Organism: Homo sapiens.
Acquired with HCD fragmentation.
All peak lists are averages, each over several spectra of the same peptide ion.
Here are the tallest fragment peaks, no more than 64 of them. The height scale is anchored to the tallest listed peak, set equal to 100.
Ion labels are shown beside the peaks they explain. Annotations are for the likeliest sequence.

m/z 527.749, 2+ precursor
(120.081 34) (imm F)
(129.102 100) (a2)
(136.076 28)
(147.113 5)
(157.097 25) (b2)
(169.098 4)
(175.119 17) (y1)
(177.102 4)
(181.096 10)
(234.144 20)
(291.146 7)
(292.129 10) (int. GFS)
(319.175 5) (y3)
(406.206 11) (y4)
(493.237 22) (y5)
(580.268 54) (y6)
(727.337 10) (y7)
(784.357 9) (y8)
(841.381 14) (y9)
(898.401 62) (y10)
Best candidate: GVGGGFSSSSGR, 99%
Elemental formula: C42H67N15O17
Matched intensity: 82%